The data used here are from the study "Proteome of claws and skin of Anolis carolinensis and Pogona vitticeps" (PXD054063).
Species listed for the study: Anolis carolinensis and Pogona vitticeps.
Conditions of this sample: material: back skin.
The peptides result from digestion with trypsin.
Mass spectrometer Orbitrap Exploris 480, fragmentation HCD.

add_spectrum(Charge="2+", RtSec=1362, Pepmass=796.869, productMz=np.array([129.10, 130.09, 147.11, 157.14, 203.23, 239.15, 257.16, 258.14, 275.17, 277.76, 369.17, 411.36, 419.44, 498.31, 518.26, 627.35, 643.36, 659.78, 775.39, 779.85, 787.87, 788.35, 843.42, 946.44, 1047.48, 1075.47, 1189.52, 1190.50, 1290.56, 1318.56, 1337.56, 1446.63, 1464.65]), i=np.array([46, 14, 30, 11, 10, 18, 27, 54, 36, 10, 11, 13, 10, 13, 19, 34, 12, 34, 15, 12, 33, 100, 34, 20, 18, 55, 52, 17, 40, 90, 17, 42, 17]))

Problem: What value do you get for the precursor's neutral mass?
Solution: The calculation (m/z − 1.00728) × 2 returns 1591.723 Da.

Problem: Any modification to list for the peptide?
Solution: No modification to report.

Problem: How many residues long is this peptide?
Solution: 13 residues in total.

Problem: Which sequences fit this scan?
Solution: VRELESECENEQK - 99%

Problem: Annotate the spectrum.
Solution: 129.10 y1-H2O, 130.09 y1-NH3, 147.11 y1, 239.15 b2-NH3, 257.16 y2-H2O, 258.14 y2-NH3, 275.17 y2, 498.31 b4, 518.26 y4, 627.35 b5, 659.78 b11^2, 787.87 prec-H2O^2, 788.35 prec-NH3^2, 843.42 b7, 946.44 b8, 1047.48 a9, 1075.47 b9, 1189.52 b10, 1190.50 y10-H2O, 1290.56 a11, 1318.56 b11, 1337.56 y11, 1446.63 b12

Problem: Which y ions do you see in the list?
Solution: y1, y2, y4 and y11.